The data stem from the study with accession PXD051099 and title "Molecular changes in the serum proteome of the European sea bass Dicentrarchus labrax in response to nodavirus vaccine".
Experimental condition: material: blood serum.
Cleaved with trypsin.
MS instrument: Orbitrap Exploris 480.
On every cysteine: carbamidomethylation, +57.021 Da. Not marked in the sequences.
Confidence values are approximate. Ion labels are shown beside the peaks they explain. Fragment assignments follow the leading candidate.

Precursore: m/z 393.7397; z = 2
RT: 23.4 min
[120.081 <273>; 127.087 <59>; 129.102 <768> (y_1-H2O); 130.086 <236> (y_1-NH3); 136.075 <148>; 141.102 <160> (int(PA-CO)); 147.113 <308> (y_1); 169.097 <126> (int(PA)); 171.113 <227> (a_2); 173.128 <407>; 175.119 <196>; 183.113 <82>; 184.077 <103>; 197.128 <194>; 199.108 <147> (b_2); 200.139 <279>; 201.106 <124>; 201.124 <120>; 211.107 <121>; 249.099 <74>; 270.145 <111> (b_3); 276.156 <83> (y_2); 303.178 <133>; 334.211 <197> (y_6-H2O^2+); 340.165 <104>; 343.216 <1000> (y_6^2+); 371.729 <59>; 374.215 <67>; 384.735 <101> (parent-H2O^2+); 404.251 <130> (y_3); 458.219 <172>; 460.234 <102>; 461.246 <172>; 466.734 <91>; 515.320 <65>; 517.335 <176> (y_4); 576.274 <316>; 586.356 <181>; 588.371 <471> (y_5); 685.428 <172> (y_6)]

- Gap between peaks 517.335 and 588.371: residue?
  Difference 71.036, in line with alanine (A) (residue mass 71.037).

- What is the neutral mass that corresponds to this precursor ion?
  785.465 Da, obtained as 2 × (m/z − 1.00728).

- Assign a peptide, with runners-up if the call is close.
  TPAIKEK, very strong

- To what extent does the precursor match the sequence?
  Theoretical m/z = 393.7396, thus error = +0.2 ppm.

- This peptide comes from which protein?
  Alpha-2-macroglobulin (LOC127362163, A0A8P4KEH9), residues 1015 to 1021 (not unique: other genes encoding it, 12).

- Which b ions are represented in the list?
  b2 and b3.

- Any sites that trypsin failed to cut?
  Number missed: 1, directly after K5.